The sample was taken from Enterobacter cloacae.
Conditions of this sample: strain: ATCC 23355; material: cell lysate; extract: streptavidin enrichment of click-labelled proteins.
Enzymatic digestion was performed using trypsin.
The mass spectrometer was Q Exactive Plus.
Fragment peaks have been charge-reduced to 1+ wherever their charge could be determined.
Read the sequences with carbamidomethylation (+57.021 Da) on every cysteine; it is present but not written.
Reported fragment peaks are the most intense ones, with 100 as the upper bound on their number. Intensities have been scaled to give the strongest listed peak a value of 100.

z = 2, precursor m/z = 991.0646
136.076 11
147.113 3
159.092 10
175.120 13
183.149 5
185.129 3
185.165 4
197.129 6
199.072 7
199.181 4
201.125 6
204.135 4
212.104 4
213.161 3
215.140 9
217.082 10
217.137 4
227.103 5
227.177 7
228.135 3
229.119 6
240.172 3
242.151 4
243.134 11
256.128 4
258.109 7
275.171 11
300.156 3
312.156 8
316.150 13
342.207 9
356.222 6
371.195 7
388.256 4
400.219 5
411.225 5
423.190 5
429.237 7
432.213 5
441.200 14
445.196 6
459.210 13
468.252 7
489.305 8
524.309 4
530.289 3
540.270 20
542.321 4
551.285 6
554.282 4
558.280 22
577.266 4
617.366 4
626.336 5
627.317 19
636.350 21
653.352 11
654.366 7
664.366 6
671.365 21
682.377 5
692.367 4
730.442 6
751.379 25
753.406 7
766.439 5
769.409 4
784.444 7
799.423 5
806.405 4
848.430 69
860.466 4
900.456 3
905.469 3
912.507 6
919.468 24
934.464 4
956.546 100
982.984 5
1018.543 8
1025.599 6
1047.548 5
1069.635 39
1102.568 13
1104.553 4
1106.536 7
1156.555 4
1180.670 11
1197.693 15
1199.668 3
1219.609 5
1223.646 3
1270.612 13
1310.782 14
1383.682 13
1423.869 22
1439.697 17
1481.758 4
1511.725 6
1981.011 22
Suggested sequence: EISEVLLQLPELQTIAGK, 0.99
Modified residues: none; Chemical formula: C89H153N21O29; Monoisotopic mass: 1980.1143 Da; Backbone bonds with an ion: 14 of 17; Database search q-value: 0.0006; Measured neutral mass: 1980.115 Da; Residues whose order the peaks leave open: E1-I2, S3-E4, P10-E11
Matched peaks: y(1) = 147.11 | internal IA = 185.13 | internal VL-CO = 185.17 | internal SE-H2O = 199.07 | internal LL-CO = 199.18 | internal IS = 201.13 | y(2) = 204.14 | internal VL = 213.16 | a(2) = 215.14 | internal SE = 217.08 | internal PE = 227.10 | internal LL = 227.18 | internal EV = 229.12 | internal LQ = 242.15 | b(2) = 243.13 | y(3) = 275.17 | b(3)-H2O = 312.16 | internal SEV = 316.15 | internal ELQ = 371.20 | y(4) = 388.26 | internal ISEV = 429.24 | b(4)-H2O = 441.20 | b(4) = 459.21 | y(5) = 489.31 | b(5)-H2O = 540.27 | b(5) = 558.28 | y(6) = 617.37 | b(6)-H2O = 653.35 | b(6) = 671.37 | internal PELQTI = 682.38 | y(7) = 730.44 | b(7)-H2O = 766.44 | b(7) = 784.44 | b(8) = 912.51 | y(9) = 956.55 | b(9) = 1025.60 | y(10) = 1069.64 | y(11)-NH3 = 1180.67 | y(11) = 1197.69 | y(12) = 1310.78 | y(13) = 1423.87